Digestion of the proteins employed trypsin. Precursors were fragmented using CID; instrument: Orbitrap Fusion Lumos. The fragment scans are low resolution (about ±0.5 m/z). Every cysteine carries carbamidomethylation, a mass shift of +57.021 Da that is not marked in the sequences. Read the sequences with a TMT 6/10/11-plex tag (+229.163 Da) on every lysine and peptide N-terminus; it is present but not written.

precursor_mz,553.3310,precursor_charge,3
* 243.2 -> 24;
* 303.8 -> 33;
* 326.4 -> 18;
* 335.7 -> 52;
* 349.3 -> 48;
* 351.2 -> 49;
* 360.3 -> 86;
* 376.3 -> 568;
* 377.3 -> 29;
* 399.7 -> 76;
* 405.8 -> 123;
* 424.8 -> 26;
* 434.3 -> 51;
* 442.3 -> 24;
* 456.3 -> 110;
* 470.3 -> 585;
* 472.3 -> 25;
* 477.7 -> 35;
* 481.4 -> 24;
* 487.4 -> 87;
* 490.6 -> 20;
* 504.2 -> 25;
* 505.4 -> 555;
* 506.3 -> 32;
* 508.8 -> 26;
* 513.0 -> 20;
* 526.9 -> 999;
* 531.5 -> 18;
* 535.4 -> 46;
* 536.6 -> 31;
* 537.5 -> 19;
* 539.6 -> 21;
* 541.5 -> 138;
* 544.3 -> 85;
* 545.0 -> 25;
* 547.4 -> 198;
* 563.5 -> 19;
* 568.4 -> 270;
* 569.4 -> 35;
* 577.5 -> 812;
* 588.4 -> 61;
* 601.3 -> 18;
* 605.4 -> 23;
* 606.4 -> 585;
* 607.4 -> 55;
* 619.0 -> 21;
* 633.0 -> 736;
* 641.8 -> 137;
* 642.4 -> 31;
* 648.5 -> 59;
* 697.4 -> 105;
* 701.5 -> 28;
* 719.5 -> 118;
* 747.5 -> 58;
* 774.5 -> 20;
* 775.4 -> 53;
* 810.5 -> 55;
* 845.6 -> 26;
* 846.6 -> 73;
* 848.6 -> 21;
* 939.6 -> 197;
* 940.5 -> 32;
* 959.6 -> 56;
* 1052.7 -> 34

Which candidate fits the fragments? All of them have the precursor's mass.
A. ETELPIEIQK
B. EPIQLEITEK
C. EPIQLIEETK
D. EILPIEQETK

EPIQLEITEK, choice B.

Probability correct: 0.99
Assigned peaks: 376.3 y1, 505.4 y2, 606.4 y3, 303.8 y3++, 719.5 y4, 360.3 y4++, 848.6 y5, 424.8 y5++, 481.4 y6++, 456.3 b2, 697.4 b4, 810.5 b5, 405.8 b5++, 939.6 b6, 470.3 b6++, 1052.7 b7, 526.9 b7++, 577.5 b8++, 487.4 y2-H2O, 588.4 y3-H2O, 701.5 y4-H2O, 568.4 b8-H2O++, 633.0 b9-H2O++, 541.5 a3, 547.4 precursor-H2O+++, 377.3 y1 M+1, 506.3 y2 M+1, 607.4 y3 M+1, 940.5 b6 M+1